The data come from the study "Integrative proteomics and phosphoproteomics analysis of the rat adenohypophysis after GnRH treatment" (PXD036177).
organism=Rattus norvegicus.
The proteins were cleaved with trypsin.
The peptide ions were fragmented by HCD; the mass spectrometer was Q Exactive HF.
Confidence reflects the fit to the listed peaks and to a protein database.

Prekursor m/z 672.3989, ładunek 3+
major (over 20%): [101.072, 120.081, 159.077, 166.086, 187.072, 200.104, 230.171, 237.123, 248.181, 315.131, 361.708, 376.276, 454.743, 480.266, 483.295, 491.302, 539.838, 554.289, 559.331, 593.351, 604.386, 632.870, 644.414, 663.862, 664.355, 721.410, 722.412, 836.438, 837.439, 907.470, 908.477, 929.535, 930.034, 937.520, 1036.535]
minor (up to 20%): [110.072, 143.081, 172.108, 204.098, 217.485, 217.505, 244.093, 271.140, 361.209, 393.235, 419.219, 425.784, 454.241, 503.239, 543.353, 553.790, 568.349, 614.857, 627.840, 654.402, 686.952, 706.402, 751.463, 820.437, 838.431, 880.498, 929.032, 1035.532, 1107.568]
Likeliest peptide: [+229.1629]-K[+229.1629]YGASIGEFIDK[+229.1629] (0.99)
PTMs: a TMT 6/10/11-plex tag on the N-terminus, a TMT 6/10/11-plex tag on K1 and a TMT 6/10/11-plex tag on K12
Monoisotopic mass: 2014.1708 Da
Mass error: +2.0 ppm
Backbone bonds with an ion: 7 of 11
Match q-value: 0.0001
Species: Rattus norvegicus
Neutral mass: 2014.175 Da
Order taken from the database: K1-S5
Peak labels: {"376.276": "y1", "230.171": "intact tag", "632.870": "b8 2+", "120.081": "Imm-F", "491.302": "y2", "937.520": "y6", "483.295": "b5 2+", "604.386": "y3", "539.838": "b6 2+", "706.402": "b9 2+", "751.463": "y4", "568.349": "b7 2+", "880.498": "y5"}